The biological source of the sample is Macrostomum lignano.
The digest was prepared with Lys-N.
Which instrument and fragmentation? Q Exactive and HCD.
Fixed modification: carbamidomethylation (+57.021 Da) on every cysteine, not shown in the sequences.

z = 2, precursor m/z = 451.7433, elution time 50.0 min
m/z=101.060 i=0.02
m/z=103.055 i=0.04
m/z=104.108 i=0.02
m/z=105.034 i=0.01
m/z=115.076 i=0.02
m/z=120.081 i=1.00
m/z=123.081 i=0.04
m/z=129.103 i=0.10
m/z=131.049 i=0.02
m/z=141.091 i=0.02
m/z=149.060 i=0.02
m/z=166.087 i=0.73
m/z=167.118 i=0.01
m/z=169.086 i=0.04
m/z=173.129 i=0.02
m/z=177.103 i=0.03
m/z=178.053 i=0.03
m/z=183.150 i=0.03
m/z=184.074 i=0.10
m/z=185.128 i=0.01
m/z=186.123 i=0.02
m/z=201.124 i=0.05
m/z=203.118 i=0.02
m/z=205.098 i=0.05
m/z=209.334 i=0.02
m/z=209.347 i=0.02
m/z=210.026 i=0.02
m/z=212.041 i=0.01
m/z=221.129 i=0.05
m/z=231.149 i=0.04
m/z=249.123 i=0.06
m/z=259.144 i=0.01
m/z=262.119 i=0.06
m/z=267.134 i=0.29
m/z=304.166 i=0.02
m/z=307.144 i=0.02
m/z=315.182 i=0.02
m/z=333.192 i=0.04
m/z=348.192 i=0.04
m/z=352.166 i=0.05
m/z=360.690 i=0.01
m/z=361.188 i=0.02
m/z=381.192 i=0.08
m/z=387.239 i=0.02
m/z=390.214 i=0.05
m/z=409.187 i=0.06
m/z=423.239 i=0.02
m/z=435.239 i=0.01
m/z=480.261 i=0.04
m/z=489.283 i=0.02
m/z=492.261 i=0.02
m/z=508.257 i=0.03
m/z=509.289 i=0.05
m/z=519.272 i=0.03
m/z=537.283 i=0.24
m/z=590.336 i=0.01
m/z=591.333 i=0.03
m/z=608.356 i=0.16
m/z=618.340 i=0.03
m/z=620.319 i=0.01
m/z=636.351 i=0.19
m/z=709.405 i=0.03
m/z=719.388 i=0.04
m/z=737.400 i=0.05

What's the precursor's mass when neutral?
The expression (m/z − 1.00728) × 2 evaluates to 901.472 Da.

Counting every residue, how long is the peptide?
Peptide length = 8 residues.

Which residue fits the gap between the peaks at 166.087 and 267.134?
The spacing comes out at 101.047. That corresponds to threonine (T), residue mass 101.048.

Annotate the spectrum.
166.087: y1, 267.134: y2, 186.123: b2, 333.192: b3, 390.214: b4, 537.283: b5, 636.351: b6, 737.400: b7, 249.123: y2-H2O, 348.192: y3-H2O, 315.182: b3-H2O, 519.272: b5-H2O, 618.340: b6-H2O, 719.388: b7-H2O, 360.690: b7-NH3²⁺, 509.289: a5, 608.356: a6, 709.405: a7, 173.129: internal-VT-CO, 177.103: internal-GF-CO, 201.124: internal-VT, 205.098: internal-GF, 262.119: internal-GFG, 304.166: internal-GFV, 352.166: internal-FGF, 409.187: internal-GFGF, 120.081: immonium F

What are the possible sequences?
KGFGFVTF
Match confidence: 99%

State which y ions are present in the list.
y1 and y2.

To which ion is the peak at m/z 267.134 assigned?
m/z 267.134, ion y2, the last 2 residues (TF), charge 1+.

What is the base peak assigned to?
The signal at m/z 120.081 is annotated immonium F: the immonium ion of phenylalanine.